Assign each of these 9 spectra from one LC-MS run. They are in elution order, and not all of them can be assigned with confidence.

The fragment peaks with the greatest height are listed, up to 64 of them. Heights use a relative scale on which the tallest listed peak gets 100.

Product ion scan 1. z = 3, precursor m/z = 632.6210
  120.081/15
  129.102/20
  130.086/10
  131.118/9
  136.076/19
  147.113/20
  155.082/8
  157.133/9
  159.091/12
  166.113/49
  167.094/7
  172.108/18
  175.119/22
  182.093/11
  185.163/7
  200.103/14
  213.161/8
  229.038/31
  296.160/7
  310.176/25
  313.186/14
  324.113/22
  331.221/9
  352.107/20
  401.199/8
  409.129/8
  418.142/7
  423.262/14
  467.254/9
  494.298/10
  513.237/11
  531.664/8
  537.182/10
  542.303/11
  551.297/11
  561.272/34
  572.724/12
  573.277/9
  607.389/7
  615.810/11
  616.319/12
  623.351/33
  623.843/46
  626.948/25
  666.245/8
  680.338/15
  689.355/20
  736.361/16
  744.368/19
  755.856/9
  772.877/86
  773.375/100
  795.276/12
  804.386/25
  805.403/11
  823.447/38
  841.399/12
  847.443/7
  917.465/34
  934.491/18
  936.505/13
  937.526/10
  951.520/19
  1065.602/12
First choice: C(+39.99)AHGQEELNEWLDRR
Reliability: 0.75
Fragment annotation:
  120.081/15 = ?
  129.102/20 = ?
  130.086/10 = ?
  131.118/9 = ?
  136.076/19 = ?
  147.113/20 = ?
  155.082/8 = ?
  157.133/9 = ?
  159.091/12 = W immonium
  166.113/49 = y2(2+)
  167.094/7 = ?
  172.108/18 = ?
  175.119/22 = y1
  182.093/11 = ?
  185.163/7 = ?
  200.103/14 = ?
  213.161/8 = ?
  229.038/31 = ?
  296.160/7 = ?
  310.176/25 = ?
  313.186/14 = ?
  324.113/22 = a3
  331.221/9 = y2
  352.107/20 = b3
  401.199/8 = ?
  409.129/8 = b4
  418.142/7 = ?
  423.262/14 = ?
  467.254/9 = ?
  494.298/10 = ?
  513.237/11 = ?
  531.664/8 = ?
  537.182/10 = b5
  542.303/11 = y4-NH3
  551.297/11 = y8(2+)
  561.272/34 = y13(3+)
  572.724/12 = ?
  573.277/9 = ?
  607.389/7 = ?
  615.810/11 = y9(2+)
  616.319/12 = ?
  623.351/33 = ?
  623.843/46 = ?
  626.948/25 = p-NH3(3+)
  666.245/8 = ?
  680.338/15 = y10(2+)
  689.355/20 = ?
  736.361/16 = ?
  744.368/19 = y11(2+)
  755.856/9 = ?
  772.877/86 = y12(2+)
  773.375/100 = y12(2+)+i
  795.276/12 = b7
  804.386/25 = ?
  805.403/11 = ?
  823.447/38 = ?
  841.399/12 = y13(2+)
  847.443/7 = ?
  917.465/34 = ?
  934.491/18 = ?
  936.505/13 = ?
  937.526/10 = ?
  951.520/19 = ?
  1065.602/12 = ?

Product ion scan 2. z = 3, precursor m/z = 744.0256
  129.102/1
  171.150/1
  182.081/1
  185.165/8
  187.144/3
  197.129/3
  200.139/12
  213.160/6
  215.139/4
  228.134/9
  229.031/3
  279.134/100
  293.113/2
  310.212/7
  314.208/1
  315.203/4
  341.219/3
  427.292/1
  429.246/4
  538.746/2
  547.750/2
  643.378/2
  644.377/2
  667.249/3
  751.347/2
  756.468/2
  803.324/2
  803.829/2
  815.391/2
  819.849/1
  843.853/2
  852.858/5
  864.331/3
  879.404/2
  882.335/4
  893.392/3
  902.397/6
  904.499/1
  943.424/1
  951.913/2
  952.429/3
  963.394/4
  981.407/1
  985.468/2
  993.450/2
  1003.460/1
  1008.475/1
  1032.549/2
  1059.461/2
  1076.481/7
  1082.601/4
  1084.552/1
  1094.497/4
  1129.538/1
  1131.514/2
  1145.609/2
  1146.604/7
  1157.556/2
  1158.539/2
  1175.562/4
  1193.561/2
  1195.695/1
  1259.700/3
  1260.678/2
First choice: LTLVVVEDDDQGREQEHTF
Reliability: 0.90
Precursor error: +0.0 ppm
Cleavages seen: 6 of 18
Order not fixed by the main ion series: L1-T2, L3-V4, E7-D10, G12-F19
Fragment annotation:
  129.102/1 = ?
  171.150/1 = ?
  182.081/1 = ?
  185.165/8 = ?
  187.144/3 = a2
  197.129/3 = b2-H2O
  200.139/12 = ?
  213.160/6 = ?
  215.139/4 = b2
  228.134/9 = ?
  229.031/3 = ?
  279.134/100 = ?
  293.113/2 = ?
  310.212/7 = b3-H2O
  314.208/1 = ?
  315.203/4 = ?
  341.219/3 = ?
  427.292/1 = b4
  429.246/4 = ?
  538.746/2 = ?
  547.750/2 = ?
  643.378/2 = ?
  644.377/2 = ?
  667.249/3 = ?
  751.347/2 = ?
  756.468/2 = ?
  803.324/2 = y13(2+)
  803.829/2 = y13(2+)+i
  815.391/2 = ?
  819.849/1 = ?
  843.853/2 = y14-H2O(2+)
  852.858/5 = y14(2+)
  864.331/3 = ?
  879.404/2 = ?
  882.335/4 = ?
  893.392/3 = y15-H2O(2+)
  902.397/6 = y15(2+)
  904.499/1 = ?
  943.424/1 = y16-NH3(2+)
  951.913/2 = ?
  952.429/3 = ?
  963.394/4 = ?
  981.407/1 = ?
  985.468/2 = ?
  993.450/2 = ?
  1003.460/1 = y8
  1008.475/1 = y17(2+)
  1032.549/2 = ?
  1059.461/2 = ?
  1076.481/7 = ?
  1082.601/4 = ?
  1084.552/1 = ?
  1094.497/4 = ?
  1129.538/1 = ?
  1131.514/2 = y9
  1145.609/2 = ?
  1146.604/7 = ?
  1157.556/2 = ?
  1158.539/2 = ?
  1175.562/4 = ?
  1193.561/2 = ?
  1195.695/1 = ?
  1259.700/3 = ?
  1260.678/2 = ?

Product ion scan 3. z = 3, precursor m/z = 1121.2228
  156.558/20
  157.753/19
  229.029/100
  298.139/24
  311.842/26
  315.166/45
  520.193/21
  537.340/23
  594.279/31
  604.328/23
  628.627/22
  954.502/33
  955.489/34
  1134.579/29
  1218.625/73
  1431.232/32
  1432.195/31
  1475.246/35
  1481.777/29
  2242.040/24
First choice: NSLVSPAQEPAPLQTAM(+15.99)EPQTTVVHN(+0.98)ATDGIK
Reliability: 0.45
Alternative assignments: NSLVSPAQEPAP(+15.99)LQTAMEPQTTVVHN(+0.98)ATDGIK (confidence 0.05)
Fragment annotation, taking the likeliest candidate:
  156.558/20 = ?
  157.753/19 = ?
  229.029/100 = ?
  298.139/24 = b3-NH3
  311.842/26 = ?
  315.166/45 = b3
  520.193/21 = ?
  537.340/23 = ?
  594.279/31 = ?
  604.328/23 = y6
  628.627/22 = ?
  954.502/33 = ?
  955.489/34 = y9
  1134.579/29 = y21(2+)
  1218.625/73 = y23(2+)
  1431.232/32 = y27(2+)
  1432.195/31 = ?
  1475.246/35 = ?
  1481.777/29 = y14
  2242.040/24 = ?

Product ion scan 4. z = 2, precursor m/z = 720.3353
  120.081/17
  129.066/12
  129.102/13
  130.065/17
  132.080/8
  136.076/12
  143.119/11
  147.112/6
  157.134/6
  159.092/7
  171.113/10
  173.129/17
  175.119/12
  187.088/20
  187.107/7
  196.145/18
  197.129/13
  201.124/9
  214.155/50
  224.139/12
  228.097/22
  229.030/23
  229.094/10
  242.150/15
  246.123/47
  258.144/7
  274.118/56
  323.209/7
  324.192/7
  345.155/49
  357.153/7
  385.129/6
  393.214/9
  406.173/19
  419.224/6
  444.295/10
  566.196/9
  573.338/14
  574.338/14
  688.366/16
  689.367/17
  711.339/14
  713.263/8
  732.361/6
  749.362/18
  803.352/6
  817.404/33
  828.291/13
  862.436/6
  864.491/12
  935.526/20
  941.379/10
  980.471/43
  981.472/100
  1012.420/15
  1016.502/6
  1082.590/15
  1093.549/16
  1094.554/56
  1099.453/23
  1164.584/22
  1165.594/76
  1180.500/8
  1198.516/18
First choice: QIVSALDFC(+57.02)HSY
Reliability: 0.99
Precursor error: +0.7 ppm
Cleavages seen: 8 of 11
Order not fixed by the main ion series: Q1-I2, H10-Y12
Fragment annotation:
  120.081/17 = F immonium
  129.066/12 = ?
  129.102/13 = ?
  130.065/17 = ?
  132.080/8 = ?
  136.076/12 = Y immonium
  143.119/11 = ?
  147.112/6 = ?
  157.134/6 = ?
  159.092/7 = ?
  171.113/10 = ?
  173.129/17 = ?
  175.119/12 = ?
  187.088/20 = ?
  187.107/7 = ?
  196.145/18 = ?
  197.129/13 = ?
  201.124/9 = ?
  214.155/50 = a2
  224.139/12 = b2-H2O
  228.097/22 = ?
  229.030/23 = ?
  229.094/10 = ?
  242.150/15 = b2
  246.123/47 = ?
  258.144/7 = int VSA
  274.118/56 = ?
  323.209/7 = b3-H2O
  324.192/7 = b3-NH3
  345.155/49 = ?
  357.153/7 = ?
  385.129/6 = int C(+57.02)HS
  393.214/9 = ?
  406.173/19 = y3
  419.224/6 = ?
  444.295/10 = ?
  566.196/9 = y4
  573.338/14 = ?
  574.338/14 = ?
  688.366/16 = ?
  689.367/17 = ?
  711.339/14 = p-H2O(2+)
  713.263/8 = y5
  732.361/6 = ?
  749.362/18 = ?
  803.352/6 = ?
  817.404/33 = ?
  828.291/13 = y6
  862.436/6 = ?
  864.491/12 = ?
  935.526/20 = ?
  941.379/10 = y7
  980.471/43 = ?
  981.472/100 = ?
  1012.420/15 = y8
  1016.502/6 = b9-H2O
  1082.590/15 = ?
  1093.549/16 = ?
  1094.554/56 = ?
  1099.453/23 = y9
  1164.584/22 = ?
  1165.594/76 = ?
  1180.500/8 = y10-H2O
  1198.516/18 = y10

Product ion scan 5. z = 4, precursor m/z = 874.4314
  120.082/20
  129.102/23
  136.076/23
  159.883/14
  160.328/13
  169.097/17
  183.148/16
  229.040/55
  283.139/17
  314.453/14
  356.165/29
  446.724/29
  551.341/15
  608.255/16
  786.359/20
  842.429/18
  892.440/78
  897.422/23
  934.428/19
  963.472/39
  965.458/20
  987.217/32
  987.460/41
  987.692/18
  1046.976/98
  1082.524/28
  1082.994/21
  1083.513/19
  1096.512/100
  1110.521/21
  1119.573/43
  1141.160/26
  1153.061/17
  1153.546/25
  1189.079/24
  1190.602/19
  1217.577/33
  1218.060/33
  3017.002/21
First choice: LESLSAESHRPPGNC(+57.02)GEVN(+0.98)GVIAGVAPSVEAFDK
Reliability: 0.40
Alternative assignments: LESLSAESHRPPGN(+0.98)C(+57.02)GEVNGVIAGVAPSVEAFDK (confidence 0.15)
Fragment annotation, taking the likeliest candidate:
  120.082/20 = F immonium
  129.102/23 = y1-H2O
  136.076/23 = ?
  159.883/14 = ?
  160.328/13 = ?
  169.097/17 = int AP
  183.148/16 = ?
  229.040/55 = ?
  283.139/17 = ?
  314.453/14 = ?
  356.165/29 = ?
  446.724/29 = y8(2+)
  551.341/15 = ?
  608.255/16 = ?
  786.359/20 = ?
  842.429/18 = ?
  892.440/78 = y8
  897.422/23 = ?
  934.428/19 = ?
  963.472/39 = y9
  965.458/20 = y28(3+)
  987.217/32 = ?
  987.460/41 = ?
  987.692/18 = ?
  1046.976/98 = b20(2+)
  1082.524/28 = ?
  1082.994/21 = ?
  1083.513/19 = ?
  1096.512/100 = b21(2+)
  1110.521/21 = ?
  1119.573/43 = y11
  1141.160/26 = ?
  1153.061/17 = b22(2+)
  1153.546/25 = ?
  1189.079/24 = ?
  1190.602/19 = y12
  1217.577/33 = ?
  1218.060/33 = ?
  3017.002/21 = ?

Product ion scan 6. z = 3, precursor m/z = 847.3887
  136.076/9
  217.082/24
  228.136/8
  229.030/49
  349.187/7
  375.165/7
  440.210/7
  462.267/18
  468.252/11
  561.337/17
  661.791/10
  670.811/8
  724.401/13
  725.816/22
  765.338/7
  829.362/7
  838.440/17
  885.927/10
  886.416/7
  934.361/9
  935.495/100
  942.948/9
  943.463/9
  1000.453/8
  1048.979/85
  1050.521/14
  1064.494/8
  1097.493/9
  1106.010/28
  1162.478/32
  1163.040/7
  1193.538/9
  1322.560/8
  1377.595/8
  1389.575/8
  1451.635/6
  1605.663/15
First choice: TDLNPDNLQGGDDLDPNYVLSSR + a sodium ion in place of a proton (+21.982 Da) (site open)
Reliability: 0.90
Fragment annotation:
  136.076/9 = Y immonium
  217.082/24 = b2
  228.136/8 = int LN
  229.030/49 = ?
  349.187/7 = y3
  375.165/7 = int PNY
  440.210/7 = ?
  462.267/18 = y4
  468.252/11 = y8(2+)
  561.337/17 = y5
  661.791/10 = ?
  670.811/8 = ?
  724.401/13 = y6
  725.816/22 = ?
  765.338/7 = y14(2+)
  829.362/7 = ?
  838.440/17 = y7
  885.927/10 = y16(2+)
  886.416/7 = ?
  934.361/9 = ?
  935.495/100 = y8
  942.948/9 = y17(2+)
  943.463/9 = ?
  1000.453/8 = y18(2+)
  1048.979/85 = y19(2+)
  1050.521/14 = y9
  1064.494/8 = ?
  1097.493/9 = y20-NH3(2+)
  1106.010/28 = y20(2+)
  1162.478/32 = ?
  1163.040/7 = ?
  1193.538/9 = ?
  1322.560/8 = ?
  1377.595/8 = ?
  1389.575/8 = ?
  1451.635/6 = ?
  1605.663/15 = b15

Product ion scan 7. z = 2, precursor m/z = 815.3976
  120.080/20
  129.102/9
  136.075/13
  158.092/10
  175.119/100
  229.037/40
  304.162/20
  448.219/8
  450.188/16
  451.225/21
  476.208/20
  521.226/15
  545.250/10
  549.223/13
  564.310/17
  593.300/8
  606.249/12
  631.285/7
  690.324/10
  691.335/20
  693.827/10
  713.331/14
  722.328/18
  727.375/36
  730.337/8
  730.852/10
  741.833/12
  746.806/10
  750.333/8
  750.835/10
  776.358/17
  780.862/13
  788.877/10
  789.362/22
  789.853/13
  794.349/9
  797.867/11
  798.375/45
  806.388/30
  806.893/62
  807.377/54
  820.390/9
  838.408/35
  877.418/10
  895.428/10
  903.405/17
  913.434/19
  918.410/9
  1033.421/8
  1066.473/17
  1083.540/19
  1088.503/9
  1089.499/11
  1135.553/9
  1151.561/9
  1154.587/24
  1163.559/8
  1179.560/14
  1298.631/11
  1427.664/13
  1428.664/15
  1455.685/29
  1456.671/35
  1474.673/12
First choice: LGGPEAGLGEYLFER with a sodium ion in place of a proton (+21.982 Da) (unlocalised)
Reliability: 0.90
Fragment annotation:
  120.080/20 = F immonium
  129.102/9 = ?
  136.075/13 = Y immonium
  158.092/10 = y1-NH3
  175.119/100 = y1
  229.037/40 = ?
  304.162/20 = y2
  448.219/8 = y7-H2O(2+)
  450.188/16 = ?
  451.225/21 = y3
  476.208/20 = b5
  521.226/15 = ?
  545.250/10 = ?
  549.223/13 = ?
  564.310/17 = y4
  593.300/8 = ?
  606.249/12 = ?
  631.285/7 = ?
  690.324/10 = ?
  691.335/20 = ?
  693.827/10 = ?
  713.331/14 = ?
  722.328/18 = ?
  727.375/36 = y5
  730.337/8 = y13(2+)
  730.852/10 = ?
  741.833/12 = ?
  746.806/10 = ?
  750.333/8 = y14-NH3(2+)
  750.835/10 = y14-NH3(2+)+i
  776.358/17 = ?
  780.862/13 = ?
  788.877/10 = ?
  789.362/22 = ?
  789.853/13 = ?
  794.349/9 = ?
  797.867/11 = ?
  798.375/45 = ?
  806.388/30 = p-H2O(2+)
  806.893/62 = p-NH3(2+)
  807.377/54 = ?
  820.390/9 = ?
  838.408/35 = y6-H2O
  877.418/10 = ?
  895.428/10 = y7-H2O
  903.405/17 = b10
  913.434/19 = y7
  918.410/9 = ?
  1033.421/8 = ?
  1066.473/17 = b11
  1083.540/19 = y9
  1088.503/9 = ?
  1089.499/11 = ?
  1135.553/9 = ?
  1151.561/9 = a12
  1154.587/24 = y10
  1163.559/8 = ?
  1179.560/14 = b12
  1298.631/11 = ?
  1427.664/13 = a14
  1428.664/15 = a14+i
  1455.685/29 = b14
  1456.671/35 = ?
  1474.673/12 = ?

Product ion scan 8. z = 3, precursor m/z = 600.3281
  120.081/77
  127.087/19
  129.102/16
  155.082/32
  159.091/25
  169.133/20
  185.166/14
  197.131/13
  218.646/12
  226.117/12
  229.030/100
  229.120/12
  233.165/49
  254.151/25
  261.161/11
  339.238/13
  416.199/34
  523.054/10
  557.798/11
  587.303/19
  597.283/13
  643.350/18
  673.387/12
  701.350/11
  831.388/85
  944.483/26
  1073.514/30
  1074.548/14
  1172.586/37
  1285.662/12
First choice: FLGPVIVEIPHFGSMR
Reliability: 0.90
Precursor error: +1.4 ppm
Cleavages seen: 7 of 15
Order not fixed by the main ion series: F1-L2, G3-V5, P10-H11, F12-R16
Fragment annotation:
  120.081/77 = F immonium
  127.087/19 = int GP-CO
  129.102/16 = ?
  155.082/32 = int GP
  159.091/25 = ?
  169.133/20 = ?
  185.166/14 = ?
  197.131/13 = ?
  218.646/12 = ?
  226.117/12 = ?
  229.030/100 = ?
  229.120/12 = int VE
  233.165/49 = a2
  254.151/25 = int GPV
  261.161/11 = b2
  339.238/13 = ?
  416.199/34 = y7(2+)
  523.054/10 = ?
  557.798/11 = ?
  587.303/19 = ?
  597.283/13 = y5
  643.350/18 = y11(2+)
  673.387/12 = ?
  701.350/11 = ?
  831.388/85 = y7
  944.483/26 = y8
  1073.514/30 = y9
  1074.548/14 = ?
  1172.586/37 = y10
  1285.662/12 = y11

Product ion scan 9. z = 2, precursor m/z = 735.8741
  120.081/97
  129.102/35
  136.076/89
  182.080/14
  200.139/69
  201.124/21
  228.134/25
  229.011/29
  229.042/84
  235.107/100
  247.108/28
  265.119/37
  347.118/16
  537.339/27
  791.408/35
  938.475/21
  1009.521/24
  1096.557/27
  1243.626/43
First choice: NIFSAFGNILSC(+57.02)K
Reliability: 0.90
Precursor error: -0.0 ppm
Cleavages seen: 5 of 12
Order not fixed by the main ion series: N1-I2, G7-K13
Fragment annotation:
  120.081/97 = F immonium
  129.102/35 = y1-H2O
  136.076/89 = ?
  182.080/14 = ?
  200.139/69 = a2
  201.124/21 = int LS
  228.134/25 = b2
  229.011/29 = ?
  229.042/84 = ?
  235.107/100 = int FS
  247.108/28 = ?
  265.119/37 = ?
  347.118/16 = ?
  537.339/27 = ?
  791.408/35 = y7
  938.475/21 = y8
  1009.521/24 = y9
  1096.557/27 = y10
  1243.626/43 = y11

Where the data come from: Origin (species): Homo sapiens. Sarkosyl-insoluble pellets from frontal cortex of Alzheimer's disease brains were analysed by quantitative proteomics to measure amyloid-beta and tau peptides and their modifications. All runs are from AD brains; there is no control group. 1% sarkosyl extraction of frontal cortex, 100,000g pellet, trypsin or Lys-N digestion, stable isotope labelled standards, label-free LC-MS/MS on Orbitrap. Recorded for this sample: material: frontal cortex; clinical group: Alzheimer's disease. Cleavage enzyme: trypsin. The instrument in this experiment was Orbitrap Eclipse; ions were fragmented by HCD.